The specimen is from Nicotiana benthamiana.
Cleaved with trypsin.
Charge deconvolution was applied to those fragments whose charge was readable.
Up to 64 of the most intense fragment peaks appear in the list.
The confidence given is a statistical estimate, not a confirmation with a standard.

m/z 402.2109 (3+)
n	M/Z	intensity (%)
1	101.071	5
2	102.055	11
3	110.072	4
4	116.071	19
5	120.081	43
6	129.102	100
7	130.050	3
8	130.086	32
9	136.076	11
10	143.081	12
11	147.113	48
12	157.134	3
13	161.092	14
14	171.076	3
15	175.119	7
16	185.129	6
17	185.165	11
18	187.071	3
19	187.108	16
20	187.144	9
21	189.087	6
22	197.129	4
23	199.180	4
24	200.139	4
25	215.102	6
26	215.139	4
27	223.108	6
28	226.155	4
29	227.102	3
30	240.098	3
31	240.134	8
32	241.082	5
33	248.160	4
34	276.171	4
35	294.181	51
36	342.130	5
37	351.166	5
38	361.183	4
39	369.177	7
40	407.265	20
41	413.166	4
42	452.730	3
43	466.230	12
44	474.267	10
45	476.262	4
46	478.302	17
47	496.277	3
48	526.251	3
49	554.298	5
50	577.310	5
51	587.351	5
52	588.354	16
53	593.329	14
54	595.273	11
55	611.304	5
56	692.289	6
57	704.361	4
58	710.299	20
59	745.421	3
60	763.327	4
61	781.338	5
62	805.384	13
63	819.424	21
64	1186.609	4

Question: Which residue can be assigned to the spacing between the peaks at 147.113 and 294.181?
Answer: The difference is 147.068, which corresponds to phenylalanine (F), residue mass 147.068.

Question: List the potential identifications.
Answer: QEKPEDALFK
Match probability: 99%
Competing matches: none found

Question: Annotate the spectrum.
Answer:
a1: 101.071
immonium E: 102.055
immonium F: 120.081
y1-H2O: 129.102
y1-NH3: 130.086
y1: 147.113
int(AL-CO): 157.134
int(AL): 185.129
int(DA): 187.071
int(KP): 226.155
int(PE): 227.102
b2-H2O: 240.098
b2-NH3: 241.082
y2-H2O: 276.171
y2: 294.181
int(PED): 342.130
b3-NH3: 369.177
y3: 407.265
int(PEDA): 413.166
b4-NH3: 466.230
y8++: 474.267
y4: 478.302
int(PEDAL): 526.251
y5: 593.329
b5-NH3: 595.273
y6-H2O: 704.361
b6-NH3: 710.299
b7-NH3: 781.338
y7: 819.424